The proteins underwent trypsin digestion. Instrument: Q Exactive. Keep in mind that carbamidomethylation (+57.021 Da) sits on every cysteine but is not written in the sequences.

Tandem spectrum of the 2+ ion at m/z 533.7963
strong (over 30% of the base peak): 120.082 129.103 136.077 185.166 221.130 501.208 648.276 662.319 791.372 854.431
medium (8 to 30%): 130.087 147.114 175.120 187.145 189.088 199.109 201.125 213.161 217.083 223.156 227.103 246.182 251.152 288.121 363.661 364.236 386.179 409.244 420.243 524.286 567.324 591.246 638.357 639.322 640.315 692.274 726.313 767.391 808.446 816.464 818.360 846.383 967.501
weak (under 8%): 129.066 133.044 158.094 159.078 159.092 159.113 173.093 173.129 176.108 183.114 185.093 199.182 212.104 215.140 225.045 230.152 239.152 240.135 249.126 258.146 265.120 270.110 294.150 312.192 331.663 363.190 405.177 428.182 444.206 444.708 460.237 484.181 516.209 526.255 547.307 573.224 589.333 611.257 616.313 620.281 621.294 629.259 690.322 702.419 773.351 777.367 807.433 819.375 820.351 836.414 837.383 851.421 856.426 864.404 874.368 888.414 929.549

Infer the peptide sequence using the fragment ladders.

The precursor m/z of 533.7963 at charge 2+ translates to a neutral mass of 1065.578 Da.

From the C-terminus, the y series, with water plus one proton (19.018) as its origin:
y1 147.114: +128.096 = K
y2 246.182: +99.068 = V
y3 409.244: +163.062 = Y
y5 567.324: +158.080 = a gap consistent with A + S, or G + T
y6 638.357: +71.033 = A
y7 767.391: +129.034 = E
y8 854.431: +87.040 = S
y9 967.501: +113.070 = L/I
Subtracting the last y ion from MH+: 99.08 = V

These singly charged ions give only part of the sequence: VLSEA[158.080 Da]YVK. Each L may be isoleucine.

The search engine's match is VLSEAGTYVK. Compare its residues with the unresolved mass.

Gap 158.080 -> GT (158.069)
Calculated mass 1065.571 Da; observed 1065.578 Da.

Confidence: 99%
Ion assignments: {"129.103": "y1-H2O", "130.087": "y1-NH3", "136.077": "immonium Y", "147.114": "y1", "185.166": "a2", "213.161": "b2", "246.182": "y2", "270.110": "int(SEA-H2O)", "288.121": "int(SEA)", "409.244": "y3", "567.324": "y5", "638.357": "y6", "767.391": "y7", "836.414": "y8-H2O", "837.383": "y8-NH3", "854.431": "y8", "967.501": "y9"}